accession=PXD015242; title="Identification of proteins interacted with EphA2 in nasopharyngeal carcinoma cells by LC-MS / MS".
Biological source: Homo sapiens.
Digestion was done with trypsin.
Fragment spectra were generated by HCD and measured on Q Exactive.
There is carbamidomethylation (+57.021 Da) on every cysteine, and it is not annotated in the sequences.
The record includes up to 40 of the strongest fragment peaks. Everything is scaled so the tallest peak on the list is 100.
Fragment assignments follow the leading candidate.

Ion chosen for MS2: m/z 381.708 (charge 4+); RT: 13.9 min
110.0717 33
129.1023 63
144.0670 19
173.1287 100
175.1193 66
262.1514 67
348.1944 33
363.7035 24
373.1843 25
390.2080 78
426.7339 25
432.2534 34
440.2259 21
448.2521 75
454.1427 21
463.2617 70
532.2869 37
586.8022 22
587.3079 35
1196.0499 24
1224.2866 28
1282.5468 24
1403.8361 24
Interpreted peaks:
| m/z | ion |
|---|---|
| 390.2080 | y3 |
| 262.1514 | y2 |
| 175.1193 | y1 |
| 532.2869 | y5 |
| 432.2534 | b7^2 |
| 110.0717 | immonium H |
| 373.1843 | y3-NH3 |
| 586.8022 | y10^2 |
Leading candidate: LTHVQRQEAAQSR (confident, 99%)
Chemical formula: C62H106N24O21 | Bonds covered: 6 of 12 | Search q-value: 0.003 | From protein: PAT complex subunit CCDC47 (CCDC47, Q96A33) | Position in protein: 420-432 | Species: Homo sapiens | Residues the ladder does not order: L1-H3, V4-Q7